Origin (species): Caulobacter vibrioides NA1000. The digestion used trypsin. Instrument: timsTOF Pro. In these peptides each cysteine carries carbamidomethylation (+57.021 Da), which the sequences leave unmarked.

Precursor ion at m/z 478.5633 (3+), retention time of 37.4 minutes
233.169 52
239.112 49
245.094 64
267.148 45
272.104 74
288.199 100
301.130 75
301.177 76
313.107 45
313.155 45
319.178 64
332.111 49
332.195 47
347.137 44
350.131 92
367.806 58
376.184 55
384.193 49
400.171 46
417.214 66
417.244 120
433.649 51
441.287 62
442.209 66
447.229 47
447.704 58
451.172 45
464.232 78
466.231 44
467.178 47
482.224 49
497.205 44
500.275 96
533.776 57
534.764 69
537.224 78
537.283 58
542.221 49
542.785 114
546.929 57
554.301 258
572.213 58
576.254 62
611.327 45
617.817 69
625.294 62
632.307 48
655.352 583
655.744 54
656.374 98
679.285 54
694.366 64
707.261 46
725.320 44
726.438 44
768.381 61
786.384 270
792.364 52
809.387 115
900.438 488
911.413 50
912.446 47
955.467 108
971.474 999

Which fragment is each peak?
288.199 y2 +LR | 417.244 y3 +E | 554.301 y4 +H | 655.352 y5 +T | 786.384 y6 +M | 900.438 y7 +N | 971.474 y8 +A | 542.785 y9++ +L | 350.131 b3 +SDF | 537.283 y4-NH3 | 319.178 y5-H2O++ | 768.381 y6-H2O | 442.209 y7-NH3++ | 533.776 y9-H2O++ | 239.112 int(TH) | 332.195 int(FLA) | 347.137 int(NMT) | 376.184 int(DFL)

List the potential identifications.
SDFLANMTHELR, almost certain, 99%

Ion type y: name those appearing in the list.
y2, y3, y4, y5, y6, y7, y8 and y9.

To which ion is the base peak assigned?
m/z 971.474 is due to y8, that is, the last 8 residues (ANMTHELR), charge 1+.